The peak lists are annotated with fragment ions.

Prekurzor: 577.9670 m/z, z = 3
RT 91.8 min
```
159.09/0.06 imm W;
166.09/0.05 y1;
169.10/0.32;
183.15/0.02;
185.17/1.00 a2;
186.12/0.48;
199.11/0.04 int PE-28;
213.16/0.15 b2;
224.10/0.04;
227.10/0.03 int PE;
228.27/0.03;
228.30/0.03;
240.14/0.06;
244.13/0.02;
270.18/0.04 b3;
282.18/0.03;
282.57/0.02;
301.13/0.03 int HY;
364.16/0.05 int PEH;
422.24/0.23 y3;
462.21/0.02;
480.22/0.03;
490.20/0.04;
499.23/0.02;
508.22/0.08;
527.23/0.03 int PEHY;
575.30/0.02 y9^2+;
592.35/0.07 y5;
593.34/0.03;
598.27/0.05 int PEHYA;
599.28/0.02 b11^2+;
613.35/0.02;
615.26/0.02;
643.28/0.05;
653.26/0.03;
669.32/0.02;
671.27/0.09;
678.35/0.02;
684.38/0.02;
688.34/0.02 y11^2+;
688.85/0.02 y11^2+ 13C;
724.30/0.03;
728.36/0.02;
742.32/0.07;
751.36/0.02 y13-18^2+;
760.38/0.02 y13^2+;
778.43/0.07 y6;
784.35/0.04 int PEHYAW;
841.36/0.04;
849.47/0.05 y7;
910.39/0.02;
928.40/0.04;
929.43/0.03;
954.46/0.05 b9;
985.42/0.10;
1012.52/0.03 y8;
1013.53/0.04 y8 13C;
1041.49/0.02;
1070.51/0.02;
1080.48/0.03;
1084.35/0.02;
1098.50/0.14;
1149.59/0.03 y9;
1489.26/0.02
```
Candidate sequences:
* VIGSPEHYAWGIK[Carbamidomethyl]AF | 0.75

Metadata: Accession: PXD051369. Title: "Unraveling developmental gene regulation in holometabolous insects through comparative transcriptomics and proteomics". Biological source: Bombyx mori. Experimental condition: material: whole animal; time: egg, freshly laid (white); stage: egg. Peptides were produced with trypsin as the protease. The fragmentation method was HCD, and the measurements were made on Orbitrap Exploris 480.